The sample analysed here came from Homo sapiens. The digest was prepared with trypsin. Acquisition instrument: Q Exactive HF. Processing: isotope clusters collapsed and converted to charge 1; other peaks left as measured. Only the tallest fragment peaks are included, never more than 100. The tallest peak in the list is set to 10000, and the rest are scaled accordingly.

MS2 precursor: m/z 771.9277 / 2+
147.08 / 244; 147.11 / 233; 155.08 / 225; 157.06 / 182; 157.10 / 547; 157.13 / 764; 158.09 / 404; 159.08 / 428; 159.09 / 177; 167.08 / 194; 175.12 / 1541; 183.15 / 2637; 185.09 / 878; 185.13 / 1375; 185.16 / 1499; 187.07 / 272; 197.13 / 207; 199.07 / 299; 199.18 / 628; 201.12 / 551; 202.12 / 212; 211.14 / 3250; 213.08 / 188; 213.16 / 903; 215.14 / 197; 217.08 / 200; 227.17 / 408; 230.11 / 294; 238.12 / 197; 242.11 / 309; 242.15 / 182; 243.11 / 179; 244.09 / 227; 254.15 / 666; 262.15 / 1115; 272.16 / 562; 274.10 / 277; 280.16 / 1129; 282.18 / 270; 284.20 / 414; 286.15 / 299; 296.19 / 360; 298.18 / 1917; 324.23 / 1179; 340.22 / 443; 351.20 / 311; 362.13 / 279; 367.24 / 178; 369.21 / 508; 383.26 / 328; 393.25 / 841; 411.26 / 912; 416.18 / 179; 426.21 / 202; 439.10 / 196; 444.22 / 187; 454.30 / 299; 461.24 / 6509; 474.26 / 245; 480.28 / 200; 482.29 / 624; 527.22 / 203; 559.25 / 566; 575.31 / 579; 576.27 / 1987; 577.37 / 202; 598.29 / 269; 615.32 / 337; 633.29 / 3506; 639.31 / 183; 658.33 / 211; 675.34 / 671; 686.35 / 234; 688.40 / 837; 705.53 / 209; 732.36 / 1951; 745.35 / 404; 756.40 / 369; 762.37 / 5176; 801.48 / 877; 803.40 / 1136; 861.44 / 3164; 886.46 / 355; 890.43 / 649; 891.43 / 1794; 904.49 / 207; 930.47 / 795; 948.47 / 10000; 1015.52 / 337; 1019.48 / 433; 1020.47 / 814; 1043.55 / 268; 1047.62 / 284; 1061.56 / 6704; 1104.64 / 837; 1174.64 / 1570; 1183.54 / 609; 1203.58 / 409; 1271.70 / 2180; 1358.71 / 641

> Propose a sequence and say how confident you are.
* LASPLLSVSVDGTQR: high, 99%

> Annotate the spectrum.
  175.12 y(1)
  461.24 y(4)
  576.27 y(5)
  675.34 y(6)
  762.37 y(7)
  861.44 y(8)
  948.47 y(9)
  1061.56 y(10)
  1174.64 y(11)
  1271.70 y(12)
  1358.71 y(13)
  185.13 b(2)
  272.16 b(3)
  369.21 b(4)
  482.29 b(5)
  158.09 y(1)-NH3
  444.22 y(4)-NH3
  559.25 y(5)-NH3
  745.35 y(7)-NH3
  930.47 y(9)-H2O
  1043.55 y(10)-H2O
  254.15 b(3)-H2O
  351.20 b(4)-H2O
  577.37 b(6)-H2O
  157.13 a(2)
  454.30 a(5)
  157.10 internal-SP-CO
  159.08 internal-AS
  167.08 internal-SP-H2O
  183.15 internal-PL-CO
  185.09 internal-SP
  199.18 internal-LL-CO
  201.12 internal-LS
  202.12 internal-TQ-CO
  211.14 internal-PL
  227.17 internal-LL
  230.11 internal-TQ
  274.10 internal-DGT
  280.16 internal-SPL-H2O
  298.18 internal-SPL
  324.23 internal-PLL
  411.26 internal-SPLL

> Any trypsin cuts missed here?
Zero missed sites.

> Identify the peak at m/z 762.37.
At m/z 762.37: y(7), corresponding to the last 7 residues (SVDGTQR), charge 1+.

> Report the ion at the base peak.
The peak at m/z 948.47 comes from y(9), that is, the last 9 residues (SVSVDGTQR), charge 1+.

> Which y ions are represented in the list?
y1, y4, y5, y6, y7, y8, y9, y10, y11, y12 and y13.